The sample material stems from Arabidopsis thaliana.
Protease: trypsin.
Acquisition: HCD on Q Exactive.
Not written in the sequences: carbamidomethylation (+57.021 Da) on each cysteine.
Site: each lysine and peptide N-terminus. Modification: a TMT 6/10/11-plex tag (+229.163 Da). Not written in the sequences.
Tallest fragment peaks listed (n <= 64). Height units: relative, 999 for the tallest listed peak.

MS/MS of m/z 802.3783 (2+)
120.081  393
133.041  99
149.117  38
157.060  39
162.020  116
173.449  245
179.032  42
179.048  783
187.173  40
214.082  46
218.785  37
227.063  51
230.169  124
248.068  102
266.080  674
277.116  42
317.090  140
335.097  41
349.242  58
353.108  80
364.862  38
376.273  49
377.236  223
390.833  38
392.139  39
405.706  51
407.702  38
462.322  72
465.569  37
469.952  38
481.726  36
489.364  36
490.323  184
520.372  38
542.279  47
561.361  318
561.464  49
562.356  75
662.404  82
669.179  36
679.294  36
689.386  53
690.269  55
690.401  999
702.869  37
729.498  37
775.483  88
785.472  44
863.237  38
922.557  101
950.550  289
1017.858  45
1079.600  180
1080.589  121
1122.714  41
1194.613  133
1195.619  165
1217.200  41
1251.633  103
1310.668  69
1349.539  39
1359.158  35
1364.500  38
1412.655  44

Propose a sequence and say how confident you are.
FIAELFEDGSSC - very high

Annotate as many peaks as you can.
y1 +C (179.05); y2 +S (266.08); y3 +S (353.11); b1 +F (377.24); b2 +I (490.32); b3 +A (561.36); b4 +E (690.40); b6 +LF (950.55); b7 +E (1079.60); b8 +D (1194.61); b9 +G (1251.63); y2-18 (248.07); y3-18 (335.10); b5-18 (785.47); a1 (349.24); a2 (462.32); a4 (662.40); a6 (922.56); FE internal (277.12); immonium F (120.08); immonium C(cam) (133.04); whole tag (230.17); b8 iso1 (1195.62)

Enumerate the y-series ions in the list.
y1, y2 and y3.

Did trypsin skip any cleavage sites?
It has none.

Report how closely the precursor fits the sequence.
The theoretical m/z is 802.3792, which gives an error of -1.1 ppm.